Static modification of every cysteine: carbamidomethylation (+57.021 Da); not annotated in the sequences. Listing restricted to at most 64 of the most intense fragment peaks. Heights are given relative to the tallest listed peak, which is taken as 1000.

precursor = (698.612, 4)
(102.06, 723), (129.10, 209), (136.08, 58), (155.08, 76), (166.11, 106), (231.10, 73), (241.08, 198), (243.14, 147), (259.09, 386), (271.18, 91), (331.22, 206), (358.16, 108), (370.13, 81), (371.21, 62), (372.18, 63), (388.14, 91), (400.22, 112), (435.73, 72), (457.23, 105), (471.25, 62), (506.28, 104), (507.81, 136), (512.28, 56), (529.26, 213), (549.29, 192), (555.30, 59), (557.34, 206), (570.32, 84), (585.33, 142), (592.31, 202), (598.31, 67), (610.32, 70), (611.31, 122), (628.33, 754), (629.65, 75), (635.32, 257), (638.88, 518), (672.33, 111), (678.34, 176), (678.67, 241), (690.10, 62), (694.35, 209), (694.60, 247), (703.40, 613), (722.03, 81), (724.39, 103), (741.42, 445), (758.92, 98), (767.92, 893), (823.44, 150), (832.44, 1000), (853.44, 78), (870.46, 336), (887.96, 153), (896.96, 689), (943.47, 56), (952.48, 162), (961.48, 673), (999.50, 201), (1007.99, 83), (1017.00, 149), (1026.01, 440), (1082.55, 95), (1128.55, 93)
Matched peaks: 331.22 y2; 166.11 y2^2; 507.81 y8^2; 557.34 y9^2; 638.88 y10^2; 703.40 y11^2; 767.92 y12^2; 512.28 y12^3; 832.44 y13^2; 555.30 y13^3; 896.96 y14^2; 598.31 y14^3; 961.48 y15^2; 1026.01 y16^2; 1082.55 y17^2; 722.03 y17^3; 271.18 b2; 400.22 b3; 529.26 b4; 628.33 b5; 741.42 b6; 371.21 b6^2; 870.46 b7; 435.73 b7^2; 999.50 b8; 1128.55 b9; 758.92 y12-18^2; 823.44 y13-18^2; 887.96 y14-18^2; 952.48 y15-18^2; 1017.00 y16-18^2; 610.32 b5-18; 611.31 b5-17; 724.39 b6-17; 853.44 b7-17; 694.35 parent-17^4; 231.10 internal EE-28; 241.08 internal EE-18; 243.14 internal LE; 259.09 internal EE; 358.16 internal VEE; 370.13 internal EEE-18; 372.18 internal LEE; 388.14 internal EEE; 457.23 internal VEEV; 471.25 internal EEVL; 102.06 E immonium; 136.08 Y immonium; 694.60 parent-17^4 M+1
Peptide candidates:
1. [+43.0058]-KVEEVLEEEEEEYVVEKVLDRR [0.99]
Formula: C120H195N31O45; Monoisotopic mass: 2790.3923 Da; Share of listed intensity explained: 85%; Backbone bonds with an ion: 14 of 21; Source protein: Chromobox protein homolog 1 (CBX1, P83916); Protein positions: 9-30; Measured neutral mass: 2790.419 Da

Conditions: Sample origin: Homo sapiens. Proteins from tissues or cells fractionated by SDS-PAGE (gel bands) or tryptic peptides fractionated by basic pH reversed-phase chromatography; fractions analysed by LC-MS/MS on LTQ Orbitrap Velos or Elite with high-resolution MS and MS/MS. Conditions of this sample: clinical group: histologically normal; time: fetal; material: ovary; extract: basic reversed-phase peptide fractionation; method: basic reversed-phase fractionation, LTQ Orbitrap Velos; fraction: 18. The protein sample was treated with trypsin for digestion. Dissociation method: HCD.